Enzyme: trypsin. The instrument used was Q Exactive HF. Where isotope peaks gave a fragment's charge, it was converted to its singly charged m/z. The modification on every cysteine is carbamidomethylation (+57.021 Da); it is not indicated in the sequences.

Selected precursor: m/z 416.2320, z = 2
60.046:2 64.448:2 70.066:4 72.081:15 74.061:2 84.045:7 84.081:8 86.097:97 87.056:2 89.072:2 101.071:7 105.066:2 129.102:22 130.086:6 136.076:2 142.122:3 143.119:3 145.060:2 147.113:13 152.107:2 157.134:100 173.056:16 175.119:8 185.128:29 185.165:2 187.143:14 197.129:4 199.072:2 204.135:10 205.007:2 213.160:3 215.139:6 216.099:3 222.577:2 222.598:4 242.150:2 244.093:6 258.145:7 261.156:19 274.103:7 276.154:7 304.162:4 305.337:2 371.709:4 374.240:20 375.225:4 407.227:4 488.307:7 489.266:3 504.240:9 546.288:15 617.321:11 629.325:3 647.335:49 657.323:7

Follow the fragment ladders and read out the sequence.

The neutral mass of the precursor (m/z 416.2320, 2+) is 830.449 Da.

y series, C-terminal end first, starting from the mass of water plus a proton (19.018):
y1 147.113: +128.095 = K
y2 204.135: +57.022 = G
y3 261.156: +57.021 = G
y4 374.240: +113.084 = L/I
y5 489.266: +115.026 = D
y6 546.288: +57.022 = G
y7 647.335: +101.047 = T
Spacing between the final y ion and MH+: 184.12 = a gap that could be A + L/I

Sequence with mass gaps: [gap 184.12]TGDLGGK. Mass does not tell L from I, so L stands for either.

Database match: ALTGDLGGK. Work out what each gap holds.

AL weighs 184.121, for the gap of 184.12.
The peptide's calculated mass is 830.450 Da.

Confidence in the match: 99%
Fragment matches: 74.061 -> Imm-T, 84.081 -> Imm-K-NH3, 86.097 -> Imm-L/I, 129.102 -> y1-H2O, 130.086 -> y1-NH3, 145.060 -> internal GD-CO, 147.113 -> y1, 157.134 -> a2, 173.056 -> internal GD, 185.128 -> b2, 187.143 -> internal LT-CO, 197.129 -> internal LT-H2O, 204.135 -> y2, 215.139 -> internal LT, 261.156 -> y3, 274.103 -> internal TGD, 371.709 -> y8-H2O++, 374.240 -> y4, 407.227 -> precursor-H2O++, 489.266 -> y5, 546.288 -> y6, 629.325 -> y7-H2O, 647.335 -> y7